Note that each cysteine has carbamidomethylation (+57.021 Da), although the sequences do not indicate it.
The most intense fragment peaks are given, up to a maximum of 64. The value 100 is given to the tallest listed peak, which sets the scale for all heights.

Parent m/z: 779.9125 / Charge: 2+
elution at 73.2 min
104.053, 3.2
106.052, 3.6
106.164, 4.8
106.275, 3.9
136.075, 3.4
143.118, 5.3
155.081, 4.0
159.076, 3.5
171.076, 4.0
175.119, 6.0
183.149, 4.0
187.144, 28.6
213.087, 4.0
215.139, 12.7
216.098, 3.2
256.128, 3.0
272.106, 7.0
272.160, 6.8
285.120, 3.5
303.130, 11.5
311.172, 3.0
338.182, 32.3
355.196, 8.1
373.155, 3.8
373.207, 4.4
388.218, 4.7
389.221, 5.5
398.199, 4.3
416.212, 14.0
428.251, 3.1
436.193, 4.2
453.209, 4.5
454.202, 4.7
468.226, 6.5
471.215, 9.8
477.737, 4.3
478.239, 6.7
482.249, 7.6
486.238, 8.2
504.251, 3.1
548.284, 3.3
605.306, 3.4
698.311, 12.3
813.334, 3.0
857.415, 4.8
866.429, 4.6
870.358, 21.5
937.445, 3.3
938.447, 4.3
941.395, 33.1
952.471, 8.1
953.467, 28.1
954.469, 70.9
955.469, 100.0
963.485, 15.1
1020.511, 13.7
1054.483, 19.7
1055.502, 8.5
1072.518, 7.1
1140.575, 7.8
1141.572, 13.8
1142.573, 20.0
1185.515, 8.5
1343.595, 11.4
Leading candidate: GLTGPIGPPGPAGAPGDK
Confidence: 0.90
Lower-ranked matches: none in contention
Formula: C69H111N19O22; Theoretical neutral mass: 1557.8151 Da; Error: -3.0 ppm; Backbone bonds with an ion: 5 of 17; Protein match: Collagen alpha-1(I) chain (COL1A1, P02452); Location: 764-781; Observed mass: 1557.810 Da; Residues the ladder does not order: G1-T3, G4-I6, P9-A14, P15-K18
Fragment assignments:
104.053, 3.2 <unknown>
106.052, 3.6 <unknown>
106.164, 4.8 <unknown>
106.275, 3.9 <unknown>
136.075, 3.4 <unknown>
143.118, 5.3 <a2>
155.081, 4.0 <unknown>
159.076, 3.5 <unknown>
171.076, 4.0 <unknown>
175.119, 6.0 <unknown>
183.149, 4.0 <unknown>
187.144, 28.6 <unknown>
213.087, 4.0 <unknown>
215.139, 12.7 <unknown>
216.098, 3.2 <unknown>
256.128, 3.0 <unknown>
272.106, 7.0 <unknown>
272.160, 6.8 <b3>
285.120, 3.5 <unknown>
303.130, 11.5 <unknown>
311.172, 3.0 <b4-H2O>
338.182, 32.3 <unknown>
355.196, 8.1 <unknown>
373.155, 3.8 <unknown>
373.207, 4.4 <unknown>
388.218, 4.7 <unknown>
389.221, 5.5 <unknown>
398.199, 4.3 <y4-H2O>
416.212, 14.0 <y4>
428.251, 3.1 <unknown>
436.193, 4.2 <unknown>
453.209, 4.5 <unknown>
454.202, 4.7 <unknown>
468.226, 6.5 <unknown>
471.215, 9.8 <unknown>
477.737, 4.3 <unknown>
478.239, 6.7 <unknown>
482.249, 7.6 <y11++>
486.238, 8.2 <unknown>
504.251, 3.1 <unknown>
548.284, 3.3 <unknown>
605.306, 3.4 <unknown>
698.311, 12.3 <unknown>
813.334, 3.0 <unknown>
857.415, 4.8 <unknown>
866.429, 4.6 <y10>
870.358, 21.5 <unknown>
937.445, 3.3 <unknown>
938.447, 4.3 <unknown>
941.395, 33.1 <unknown>
952.471, 8.1 <unknown>
953.467, 28.1 <unknown>
954.469, 70.9 <unknown>
955.469, 100.0 <unknown>
963.485, 15.1 <y11>
1020.511, 13.7 <y12>
1054.483, 19.7 <unknown>
1055.502, 8.5 <unknown>
1072.518, 7.1 <unknown>
1140.575, 7.8 <unknown>
1141.572, 13.8 <unknown>
1142.573, 20.0 <unknown>
1185.515, 8.5 <unknown>
1343.595, 11.4 <unknown>

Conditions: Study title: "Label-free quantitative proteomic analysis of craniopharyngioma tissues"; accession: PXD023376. The specimen is from Homo sapiens. The sample: material: tumor tissue; clinical group: papillary craniopharyngioma. Proteolysis was carried out with trypsin. Tandem mass spectra were obtained on Q Exactive Plus by means of HCD fragmentation.